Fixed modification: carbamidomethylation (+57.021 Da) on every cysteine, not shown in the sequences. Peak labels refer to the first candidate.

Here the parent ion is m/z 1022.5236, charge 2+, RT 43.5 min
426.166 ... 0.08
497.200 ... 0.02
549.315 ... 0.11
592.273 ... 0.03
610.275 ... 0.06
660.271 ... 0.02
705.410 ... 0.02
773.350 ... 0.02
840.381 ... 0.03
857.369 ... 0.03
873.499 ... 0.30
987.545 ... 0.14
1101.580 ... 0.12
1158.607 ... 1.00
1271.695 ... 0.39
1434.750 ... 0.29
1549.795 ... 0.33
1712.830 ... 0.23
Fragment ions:
* 549.315 = y5
* 705.410 = y6
* 873.499 = y8
* 987.545 = y9
* 1101.580 = y10
* 1158.607 = y11
* 1271.695 = y12
* 1434.750 = y13
* 1549.795 = y14
* 1712.830 = y15
* 773.350 = b6
* 592.273 = b5-H2O
* 426.166 = internal FYD
Proposed peptide: LAFYDYIGNNPAK[Formyl]GGLFR [good]
Modified residues: formylation on K13; Monoisotopic mass: 2043.0214 Da; Precursor mass error: +5.5 ppm; Matched intensity: 95%; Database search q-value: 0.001; Species: Arabidopsis thaliana; Residues the ladder does not order: L1-F3, P11-A12, G14-R18

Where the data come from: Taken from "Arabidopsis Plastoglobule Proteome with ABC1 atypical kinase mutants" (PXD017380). The sample was taken from Arabidopsis thaliana. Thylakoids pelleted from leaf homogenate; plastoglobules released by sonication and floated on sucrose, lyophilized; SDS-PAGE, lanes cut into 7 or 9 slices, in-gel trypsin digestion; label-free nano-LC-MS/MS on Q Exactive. Conditions of this sample: strain: Col-0; time: 2.5 weeks growth; medium: soil, 16 hour photoperiod. Proteolytic enzyme: trypsin. Mass spectrometer: Q Exactive.